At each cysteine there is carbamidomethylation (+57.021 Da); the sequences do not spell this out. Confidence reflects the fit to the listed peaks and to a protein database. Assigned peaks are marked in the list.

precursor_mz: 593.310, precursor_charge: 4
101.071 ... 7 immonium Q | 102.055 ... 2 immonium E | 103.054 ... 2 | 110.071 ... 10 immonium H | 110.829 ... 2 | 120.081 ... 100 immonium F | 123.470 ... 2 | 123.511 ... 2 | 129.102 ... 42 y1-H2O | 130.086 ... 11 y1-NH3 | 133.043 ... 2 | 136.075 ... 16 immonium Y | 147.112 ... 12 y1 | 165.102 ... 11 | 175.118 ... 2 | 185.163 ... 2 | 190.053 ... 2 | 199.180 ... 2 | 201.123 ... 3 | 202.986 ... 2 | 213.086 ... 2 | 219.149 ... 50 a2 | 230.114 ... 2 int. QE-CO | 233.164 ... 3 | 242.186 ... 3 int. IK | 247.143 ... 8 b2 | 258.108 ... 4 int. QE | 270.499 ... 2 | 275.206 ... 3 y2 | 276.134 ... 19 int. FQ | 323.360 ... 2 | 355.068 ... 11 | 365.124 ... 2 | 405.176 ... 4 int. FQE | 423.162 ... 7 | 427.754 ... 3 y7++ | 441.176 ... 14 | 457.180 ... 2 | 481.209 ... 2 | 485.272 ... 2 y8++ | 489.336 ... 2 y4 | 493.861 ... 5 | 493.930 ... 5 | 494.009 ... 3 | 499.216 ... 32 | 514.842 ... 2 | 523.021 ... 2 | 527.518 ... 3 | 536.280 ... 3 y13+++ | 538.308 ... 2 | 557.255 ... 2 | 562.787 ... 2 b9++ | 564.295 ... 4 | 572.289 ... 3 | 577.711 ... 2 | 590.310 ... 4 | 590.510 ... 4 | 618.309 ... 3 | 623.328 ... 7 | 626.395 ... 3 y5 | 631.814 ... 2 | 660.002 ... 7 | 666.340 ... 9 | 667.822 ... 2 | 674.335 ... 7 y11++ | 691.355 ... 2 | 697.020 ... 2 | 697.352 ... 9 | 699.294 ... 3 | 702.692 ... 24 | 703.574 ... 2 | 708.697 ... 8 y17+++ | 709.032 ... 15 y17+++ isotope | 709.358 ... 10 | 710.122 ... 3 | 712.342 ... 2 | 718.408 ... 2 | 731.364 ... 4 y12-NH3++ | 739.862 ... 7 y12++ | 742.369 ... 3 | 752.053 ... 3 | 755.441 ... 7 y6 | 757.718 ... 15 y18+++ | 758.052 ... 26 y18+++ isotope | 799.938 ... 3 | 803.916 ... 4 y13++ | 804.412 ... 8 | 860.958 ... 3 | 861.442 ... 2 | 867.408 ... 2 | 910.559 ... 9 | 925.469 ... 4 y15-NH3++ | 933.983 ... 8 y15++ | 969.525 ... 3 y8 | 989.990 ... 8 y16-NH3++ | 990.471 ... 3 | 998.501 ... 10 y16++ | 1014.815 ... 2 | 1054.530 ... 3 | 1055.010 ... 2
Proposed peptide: VFQEFIKMTNYDVEHTIKK (99%)
Mods: none | Formula: C109H168N26O31S | Monoisotopic mass: 2369.2090 Da | Cleavages seen: 15 of 18 | Protein match: Annexin A6 (ANXA6, P08133) | Taxon: Homo sapiens | Observed mass: 2369.211 Da | Residues the ladder does not order: F5-I6, N10-Y11, T16-I17

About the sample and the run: Biological source: Homo sapiens. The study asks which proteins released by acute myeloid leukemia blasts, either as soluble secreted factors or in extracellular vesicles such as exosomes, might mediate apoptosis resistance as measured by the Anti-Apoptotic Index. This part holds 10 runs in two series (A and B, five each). Sample details: clinical group: acute myeloid leukemia; method: Q Exactive LC-MS/MS. The proteins were cleaved with trypsin. For these spectra the fragmentation method was HCD.